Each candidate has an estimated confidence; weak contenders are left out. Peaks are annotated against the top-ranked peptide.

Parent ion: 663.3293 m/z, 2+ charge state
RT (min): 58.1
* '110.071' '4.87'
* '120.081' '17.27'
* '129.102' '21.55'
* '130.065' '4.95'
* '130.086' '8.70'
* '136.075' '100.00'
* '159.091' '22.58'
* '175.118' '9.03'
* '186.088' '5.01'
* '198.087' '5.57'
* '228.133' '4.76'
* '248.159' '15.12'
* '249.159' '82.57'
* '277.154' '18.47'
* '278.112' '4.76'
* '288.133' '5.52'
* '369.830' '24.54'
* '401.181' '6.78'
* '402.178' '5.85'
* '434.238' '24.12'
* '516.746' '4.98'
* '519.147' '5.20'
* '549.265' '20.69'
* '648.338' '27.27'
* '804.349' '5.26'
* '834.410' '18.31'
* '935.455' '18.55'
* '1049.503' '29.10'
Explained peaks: 129.102 = y_1-H2O, 130.086 = y_1-NH3, 136.075 = Y immonium, 159.091 = W immonium, 248.159 = y_2, 249.159 = a_2, 277.154 = b_2, 278.112 = internal-YN, 288.133 = internal-TW, 401.181 = internal-WVD, 402.178 = internal-NTW, 434.238 = y_3, 516.746 = y_8-NH3^2, 549.265 = y_4, 648.338 = y_5, 834.410 = y_6, 935.455 = y_7, 1049.503 = y_8
Peptide call: LYNTWVDWTK
Estimated confidence: 99%
Modified residues: none | Formula: C64H88N14O17 | Calculated monoisotopic mass: 1324.6452 Da | Share of listed intensity explained: 83% | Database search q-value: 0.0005

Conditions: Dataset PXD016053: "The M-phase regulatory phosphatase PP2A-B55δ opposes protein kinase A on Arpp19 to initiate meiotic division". Organism of origin: Xenopus laevis. The protease used was trypsin. Measurements were performed with Q Exactive Plus as the instrument.